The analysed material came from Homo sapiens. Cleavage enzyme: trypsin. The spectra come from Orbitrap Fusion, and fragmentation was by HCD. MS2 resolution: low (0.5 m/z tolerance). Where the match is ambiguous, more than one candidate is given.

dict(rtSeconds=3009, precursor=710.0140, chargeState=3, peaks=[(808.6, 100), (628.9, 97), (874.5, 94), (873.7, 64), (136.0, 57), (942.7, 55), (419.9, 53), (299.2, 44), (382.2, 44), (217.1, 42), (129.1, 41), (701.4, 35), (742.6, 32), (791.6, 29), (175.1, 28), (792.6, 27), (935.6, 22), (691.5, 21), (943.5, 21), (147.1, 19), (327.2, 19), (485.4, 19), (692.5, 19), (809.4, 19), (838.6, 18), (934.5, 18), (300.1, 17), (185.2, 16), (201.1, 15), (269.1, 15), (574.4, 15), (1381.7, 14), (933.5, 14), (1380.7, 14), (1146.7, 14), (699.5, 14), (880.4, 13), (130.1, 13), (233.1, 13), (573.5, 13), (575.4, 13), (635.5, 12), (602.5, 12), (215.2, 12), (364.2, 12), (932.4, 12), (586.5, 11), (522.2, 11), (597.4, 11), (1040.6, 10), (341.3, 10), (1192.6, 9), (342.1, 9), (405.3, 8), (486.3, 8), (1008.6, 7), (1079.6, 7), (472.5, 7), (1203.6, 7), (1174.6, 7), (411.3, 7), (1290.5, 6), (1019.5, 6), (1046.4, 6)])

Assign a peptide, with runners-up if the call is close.
#1 MIHMSMQMGNEPPISLRR (prob. 99%)

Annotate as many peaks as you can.
175.1,y1+
838.6,y7+
419.9,y7++
635.5,y11++
699.5,y12++
808.6,y14++
873.7,y15++
942.7,y16++
628.9,y16+++
382.2,b3+
1290.5,b11+
742.6,b13++
1380.7,y12-NH3+
933.5,y16-H2O++
364.2,b3-H2O+
217.1,a2+
1019.5,a9+
1381.7,y12-NH3+ 13C

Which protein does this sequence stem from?
Nuclear pore complex protein Nup205 (NUP205, Q92621), residues 420 to 437.

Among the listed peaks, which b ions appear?
b3, b11 and b13.

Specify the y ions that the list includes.
y1, y7, y11, y12, y14, y15 and y16.